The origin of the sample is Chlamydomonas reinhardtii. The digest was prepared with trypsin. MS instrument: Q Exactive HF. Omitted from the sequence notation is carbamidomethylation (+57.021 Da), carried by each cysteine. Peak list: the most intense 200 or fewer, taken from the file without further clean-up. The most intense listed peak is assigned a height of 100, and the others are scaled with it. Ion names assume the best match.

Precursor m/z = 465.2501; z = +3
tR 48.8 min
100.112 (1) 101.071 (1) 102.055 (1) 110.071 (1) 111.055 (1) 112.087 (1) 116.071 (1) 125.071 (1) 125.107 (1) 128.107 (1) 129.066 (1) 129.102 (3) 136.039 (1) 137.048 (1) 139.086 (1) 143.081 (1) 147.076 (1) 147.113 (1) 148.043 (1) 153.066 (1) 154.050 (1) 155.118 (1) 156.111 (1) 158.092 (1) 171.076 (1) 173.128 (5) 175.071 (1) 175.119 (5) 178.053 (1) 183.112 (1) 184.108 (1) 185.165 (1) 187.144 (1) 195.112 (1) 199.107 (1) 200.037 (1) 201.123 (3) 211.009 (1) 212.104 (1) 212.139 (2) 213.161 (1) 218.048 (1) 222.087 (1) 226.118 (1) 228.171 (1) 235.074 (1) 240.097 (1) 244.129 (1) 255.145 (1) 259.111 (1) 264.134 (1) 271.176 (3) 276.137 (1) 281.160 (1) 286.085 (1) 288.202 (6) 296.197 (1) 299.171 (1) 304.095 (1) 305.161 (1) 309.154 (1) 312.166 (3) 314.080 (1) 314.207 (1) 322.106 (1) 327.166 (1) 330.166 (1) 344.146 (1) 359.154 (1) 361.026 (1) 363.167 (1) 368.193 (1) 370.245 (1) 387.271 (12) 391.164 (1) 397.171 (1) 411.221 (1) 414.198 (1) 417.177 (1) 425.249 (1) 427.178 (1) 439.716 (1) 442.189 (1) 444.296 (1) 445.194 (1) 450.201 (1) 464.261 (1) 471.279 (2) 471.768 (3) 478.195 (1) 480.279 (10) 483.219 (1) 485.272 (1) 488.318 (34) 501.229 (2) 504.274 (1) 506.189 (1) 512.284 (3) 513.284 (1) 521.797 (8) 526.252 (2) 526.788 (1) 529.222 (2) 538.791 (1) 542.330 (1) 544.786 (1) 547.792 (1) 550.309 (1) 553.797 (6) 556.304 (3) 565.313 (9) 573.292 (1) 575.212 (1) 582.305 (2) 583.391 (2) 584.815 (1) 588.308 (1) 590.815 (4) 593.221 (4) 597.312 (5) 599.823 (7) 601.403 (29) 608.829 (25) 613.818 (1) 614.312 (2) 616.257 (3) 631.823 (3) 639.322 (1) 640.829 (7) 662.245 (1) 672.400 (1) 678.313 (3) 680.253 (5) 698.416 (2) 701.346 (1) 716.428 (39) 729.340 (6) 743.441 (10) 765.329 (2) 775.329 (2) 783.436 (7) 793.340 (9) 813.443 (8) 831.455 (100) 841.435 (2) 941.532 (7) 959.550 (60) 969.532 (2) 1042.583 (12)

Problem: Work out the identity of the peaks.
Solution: imm(R-NH3) at 112.09, internal-SS-CO at 147.08, y1-NH3 at 158.09, a2 at 173.13, internal-SS at 175.07, y1 at 175.12, b2-H2O at 183.11, internal-VL-CO at 185.17, b2 at 201.12, internal-VL at 213.16, internal-SM(ox) at 235.07, internal-KD at 244.13, y2-NH3 at 271.18, internal-M(ox)K at 276.14, y2 at 288.20, internal-LTV-H2O at 296.20, internal-SSM(ox)-H2O at 304.10, internal-LTV at 314.21, internal-SSM(ox) at 322.11, internal-DLT at 330.17, internal-DDL at 344.15, internal-KDD at 359.15, internal-SM(ox)K at 363.17, y3-NH3 at 370.25, y3 at 387.27, internal-M(ox)KD at 391.16, b7^2+ at 397.17, b4-H2O at 417.18, internal-DDLT at 445.19, internal-SSM(ox)K at 450.20, y8-NH3^2+ at 471.77, internal-SM(ox)KD at 478.20, y8^2+ at 480.28, y4 at 488.32, internal-M(ox)KDD at 506.19, y9-CH4SO^2+ at 521.80, y9-H2O^2+ at 544.79, y9^2+ at 553.80, y10-CH4SO^2+ at 565.31, y5-H2O at 583.39, y10-H2O^2+ at 588.31, y10^2+ at 597.31, y5 at 601.40, y11-CH4SO^2+ at 608.83, b6-CH4SO at 614.31, y11-H2O^2+ at 631.82, y11^2+ at 640.83, b6 at 678.31, y6-H2O at 698.42, y6 at 716.43, b7-CH4SO at 729.34, b7-H2O at 775.33, b7 at 793.34, y7-H2O at 813.44, y7 at 831.46, y8-H2O at 941.53, y8 at 959.55, y9-CH4SO at 1042.58

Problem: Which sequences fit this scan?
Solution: LSSM(ox)KDDLTVLR (99%)

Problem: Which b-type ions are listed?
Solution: b2, b6 and b7.

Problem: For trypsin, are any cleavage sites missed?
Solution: 1, namely after K5.

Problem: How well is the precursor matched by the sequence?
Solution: theoretical_mz=465.2500; error=+0.1 ppm.

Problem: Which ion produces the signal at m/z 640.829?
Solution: m/z 640.829 corresponds to y11^2+, i.e. the last 11 residues (SSMKDDLTVLR), charge 2+.